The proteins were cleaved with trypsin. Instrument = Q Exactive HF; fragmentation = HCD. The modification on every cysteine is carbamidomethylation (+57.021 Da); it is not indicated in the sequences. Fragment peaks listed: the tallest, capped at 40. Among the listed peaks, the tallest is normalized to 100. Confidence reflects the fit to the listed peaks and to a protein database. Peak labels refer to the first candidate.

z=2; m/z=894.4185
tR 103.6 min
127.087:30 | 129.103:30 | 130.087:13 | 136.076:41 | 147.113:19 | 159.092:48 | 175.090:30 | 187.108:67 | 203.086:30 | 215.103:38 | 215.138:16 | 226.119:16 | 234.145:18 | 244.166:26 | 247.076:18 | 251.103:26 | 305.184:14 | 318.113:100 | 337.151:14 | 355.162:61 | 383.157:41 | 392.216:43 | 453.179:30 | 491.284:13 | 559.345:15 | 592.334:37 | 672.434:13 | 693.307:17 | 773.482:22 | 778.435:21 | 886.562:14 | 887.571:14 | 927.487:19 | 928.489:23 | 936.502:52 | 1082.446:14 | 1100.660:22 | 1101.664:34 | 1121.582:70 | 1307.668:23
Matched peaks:
147.113,y(1)
305.184,y(3)
392.216,y(4)
491.284,y(5)
592.334,y(6)
778.435,y(8)
936.502,y(10)
1121.582,y(12)
1307.668,y(13)
203.086,b(2)
318.113,b(3)
129.103,y(1)-H2O
130.087,y(1)-NH3
175.090,a(2)
187.108,internal-SV
247.076,internal-MD
136.076,imm. Y
159.092,imm. W
Assignment: AMDYWGQGTSVTVSSAK - 99%
Modifications: none
Molecular formula: C77H118N20O27S
Theoretical neutral mass: 1786.8196 Da
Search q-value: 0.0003
Specificity: one end was not made by the enzyme